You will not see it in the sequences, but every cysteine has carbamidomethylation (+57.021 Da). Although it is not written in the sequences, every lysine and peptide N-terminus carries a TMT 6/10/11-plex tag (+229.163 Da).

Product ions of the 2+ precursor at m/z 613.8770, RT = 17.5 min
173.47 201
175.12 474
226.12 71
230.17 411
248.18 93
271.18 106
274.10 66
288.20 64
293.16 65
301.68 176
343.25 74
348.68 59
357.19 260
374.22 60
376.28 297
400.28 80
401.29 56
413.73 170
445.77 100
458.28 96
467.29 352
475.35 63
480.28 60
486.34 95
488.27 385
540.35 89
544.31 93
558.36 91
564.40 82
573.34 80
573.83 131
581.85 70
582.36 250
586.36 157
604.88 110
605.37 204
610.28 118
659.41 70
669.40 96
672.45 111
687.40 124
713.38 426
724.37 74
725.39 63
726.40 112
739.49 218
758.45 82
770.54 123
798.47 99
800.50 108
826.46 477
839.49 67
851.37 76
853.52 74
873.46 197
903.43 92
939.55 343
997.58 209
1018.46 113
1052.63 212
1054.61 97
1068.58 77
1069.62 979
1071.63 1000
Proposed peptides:
* GSNPQLILR, 99%
Modified residues: only the fixed ones
Monoisotopic mass: 1225.7346 Da
Mass error: +4.0 ppm
Explained intensity: 32%
Cleavages seen: 6 of 8
Neutral mass: 1225.739 Da
Interpreted peaks: 175.12 y1 | 230.17 whole tag | 271.18 y2-17 | 288.20 y2 | 374.22 b2 | 401.29 y3 | 488.27 b3 | 605.37 precursor-17^2+ | 713.38 b5 | 739.49 y6 | 798.47 a6 | 826.46 b6 | 853.52 y7 | 939.55 b7 | 1052.63 b8

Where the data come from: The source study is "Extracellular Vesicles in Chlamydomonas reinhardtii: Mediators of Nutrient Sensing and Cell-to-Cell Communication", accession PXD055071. The sample was obtained from Chlamydomonas reinhardtii. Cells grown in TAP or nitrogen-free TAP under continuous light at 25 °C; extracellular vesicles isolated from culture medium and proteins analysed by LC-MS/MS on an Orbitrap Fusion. Experimental condition: material: extracellular vesicles from culture medium. The protease here was trypsin. These are HCD spectra acquired on Orbitrap Fusion.